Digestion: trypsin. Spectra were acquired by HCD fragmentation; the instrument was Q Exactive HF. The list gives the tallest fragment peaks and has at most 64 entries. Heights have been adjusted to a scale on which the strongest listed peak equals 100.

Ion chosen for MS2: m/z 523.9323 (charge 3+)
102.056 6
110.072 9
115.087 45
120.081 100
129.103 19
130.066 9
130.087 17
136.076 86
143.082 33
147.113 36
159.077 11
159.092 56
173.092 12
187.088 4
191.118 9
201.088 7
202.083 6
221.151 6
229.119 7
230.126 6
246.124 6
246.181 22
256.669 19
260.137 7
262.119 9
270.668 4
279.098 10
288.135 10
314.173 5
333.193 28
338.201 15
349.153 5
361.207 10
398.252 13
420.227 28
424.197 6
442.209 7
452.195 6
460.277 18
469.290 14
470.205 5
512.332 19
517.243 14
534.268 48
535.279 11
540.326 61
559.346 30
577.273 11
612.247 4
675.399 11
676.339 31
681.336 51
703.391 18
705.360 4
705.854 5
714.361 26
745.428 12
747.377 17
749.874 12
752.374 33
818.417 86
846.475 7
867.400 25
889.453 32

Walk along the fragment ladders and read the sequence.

Precursor (3+) at m/z 523.9323: neutral mass 1568.775 Da.

y ladder (C-terminus first), start = water + proton (19.018):
y1 147.113: +128.095 = K
y2 333.193: +186.080 = W
y3 420.227: +87.034 = S
y4 534.268: +114.041 = N
y5 681.336: +147.068 = F
y6 752.374: +71.038 = A
y7 867.400: +115.026 = D
What is left from the last y ion to MH+: 702.38 = an open gap

b series read N-terminus first; origin at a proton (1.007):
b2 143.082: +142.075 = perhaps A + A
b4 398.252: +255.170 = a mass that would fit R + V
b5 469.290: +71.038 = A
b6 540.326: +71.036 = A
b7 703.391: +163.065 = Y
b8 818.417: +115.026 = D
b9 889.453: +71.036 = A

The steps fix [142.075 Da][255.170 Da]AAYDAFNSWK, where a mass stands for residues that they leave open.

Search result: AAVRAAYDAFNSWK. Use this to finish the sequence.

AA weighs 142.074, for the gap of 142.075.
VR weighs 255.170, for the gap of 255.170.
Total: 1568.774 Da calculated, 1568.775 Da from the precursor.

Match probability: 99%
Ions assigned: 120.081 = Imm-F; 818.417 = b8; 136.076 = Imm-Y; 540.326 = b6; 159.092 = Imm-W; 681.336 = y5; 534.268 = y4; 115.087 = a2; 147.113 = y1; 752.374 = y6; 143.082 = b2; 889.453 = b9; 333.193 = y2; 420.227 = y3; 714.361 = y12 2+; 867.400 = y7; 512.332 = a6; 129.103 = y1-H2O; 703.391 = b7; 130.087 = y1-NH3; 517.243 = y4-NH3; 469.290 = b5; 398.252 = b4; 749.874 = y13 2+; 675.399 = a7; 279.098 = int(YD); 191.118 = b4-NH3 2+; 262.119 = int(FN); 202.083 = int(NS); 349.153 = int(FNS); 270.668 = b6 2+
Further peaks fit a co-eluting peptide: EATWVVDVK (2+, m/z 523.78): 201.088 = b2; 246.181 = y2; 361.207 = y3; 460.277 = y4; 559.346 = y5; 745.428 = y6; 846.475 = y7